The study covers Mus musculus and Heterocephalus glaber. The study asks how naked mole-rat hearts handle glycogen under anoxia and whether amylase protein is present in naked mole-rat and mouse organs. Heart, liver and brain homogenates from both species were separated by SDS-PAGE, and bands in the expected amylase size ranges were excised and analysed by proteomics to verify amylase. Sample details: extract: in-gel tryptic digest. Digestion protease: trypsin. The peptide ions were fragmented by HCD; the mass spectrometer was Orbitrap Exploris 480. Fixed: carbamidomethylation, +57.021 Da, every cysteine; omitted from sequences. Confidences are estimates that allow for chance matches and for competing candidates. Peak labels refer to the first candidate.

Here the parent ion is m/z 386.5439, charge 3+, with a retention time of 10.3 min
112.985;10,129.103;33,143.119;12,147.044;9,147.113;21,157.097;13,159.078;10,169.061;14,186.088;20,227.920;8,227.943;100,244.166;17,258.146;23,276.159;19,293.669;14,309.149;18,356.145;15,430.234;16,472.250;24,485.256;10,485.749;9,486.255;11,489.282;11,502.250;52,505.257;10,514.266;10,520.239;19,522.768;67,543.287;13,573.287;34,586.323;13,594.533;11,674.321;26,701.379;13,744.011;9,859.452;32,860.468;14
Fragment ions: 522.768 (y(10)++), 502.250 (y(4)), 573.287 (y(5)), 129.103 (y(1)-H2O), 859.452 (y(8)), 258.146 (y(2)-H2O), 147.113 (y(1)), 186.088 (internal-GQ), 276.159 (y(2)), 430.234 (y(8)++), 356.145 (internal-PEE), 701.379 (y(6)), 143.119 (a(2)), 159.078 (internal-GT), 485.256 (y(9)-H2O++), 514.266 (y(10)-NH3++), 485.749 (y(9)-NH3++)
Proposed peptides: {"IGQGTKAPEEK": "99%"}
Molecular formula: C49H84N14O18
Monoisotopic mass: 1156.6088 Da
Intensity explained: 52%
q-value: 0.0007
From protein: Protein kinase C beta type (Prkcb, P68404)
Position in protein: 310-320
Protein's organism: Mus musculus
Measured neutral mass: 1156.610 Da